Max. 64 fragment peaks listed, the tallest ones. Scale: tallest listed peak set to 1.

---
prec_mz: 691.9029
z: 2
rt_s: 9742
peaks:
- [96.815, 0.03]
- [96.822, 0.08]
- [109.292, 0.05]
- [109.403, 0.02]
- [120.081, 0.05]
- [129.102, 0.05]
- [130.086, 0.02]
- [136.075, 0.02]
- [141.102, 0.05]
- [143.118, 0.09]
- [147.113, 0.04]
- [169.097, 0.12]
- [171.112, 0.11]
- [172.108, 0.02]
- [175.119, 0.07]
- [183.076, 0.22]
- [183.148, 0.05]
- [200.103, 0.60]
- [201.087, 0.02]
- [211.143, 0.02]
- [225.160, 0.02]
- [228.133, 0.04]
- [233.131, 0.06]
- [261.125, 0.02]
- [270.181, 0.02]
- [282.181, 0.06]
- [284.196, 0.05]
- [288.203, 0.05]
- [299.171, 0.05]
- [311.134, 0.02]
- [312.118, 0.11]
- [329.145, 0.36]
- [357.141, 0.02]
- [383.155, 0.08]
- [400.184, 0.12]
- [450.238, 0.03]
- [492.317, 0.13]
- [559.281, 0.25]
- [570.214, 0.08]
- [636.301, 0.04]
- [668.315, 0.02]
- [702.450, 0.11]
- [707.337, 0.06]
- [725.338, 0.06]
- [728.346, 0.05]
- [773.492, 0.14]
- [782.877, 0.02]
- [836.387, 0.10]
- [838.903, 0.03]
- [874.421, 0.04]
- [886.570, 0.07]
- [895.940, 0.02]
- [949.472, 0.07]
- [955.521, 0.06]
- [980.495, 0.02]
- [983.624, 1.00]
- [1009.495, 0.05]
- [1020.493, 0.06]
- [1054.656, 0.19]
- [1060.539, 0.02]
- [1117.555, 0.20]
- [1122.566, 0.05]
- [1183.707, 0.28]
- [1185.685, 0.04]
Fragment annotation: 175.119 = y1; 288.203 = y2; 702.450 = y6; 773.492 = y7; 886.570 = y8; 983.624 = y9; 492.317 = y9++; 1054.656 = y10; 1183.707 = y11; 200.103 = b2; 329.145 = b3; 400.184 = b4; 183.076 = b2-NH3; 311.134 = b3-H2O; 312.118 = b3-NH3; 383.155 = b4-NH3; 172.108 = a2; 141.102 = int. AP-CO; 169.097 = int. AP; 183.148 = int. PI-CO; 201.087 = int. EA; 211.143 = int. PI; 282.181 = int. API
Candidates:
1. AQEAPIASTLLLR (confidence 99%)
Error: -1.2 ppm; Matched intensity: 64%; Bonds covered: 8 of 12; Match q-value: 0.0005; Neutral mass: 1381.791 Da; Residues the ladder does not order: A1-Q2, S8-L11

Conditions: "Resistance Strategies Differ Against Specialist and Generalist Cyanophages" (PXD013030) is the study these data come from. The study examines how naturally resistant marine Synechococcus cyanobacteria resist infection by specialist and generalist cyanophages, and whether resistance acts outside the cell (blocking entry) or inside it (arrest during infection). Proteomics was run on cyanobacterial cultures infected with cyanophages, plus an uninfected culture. Conditions of this sample: organism: Synechococcus; treatment: uninfected. The digestion used trypsin. Instrument: Q Exactive; fragmentation: HCD.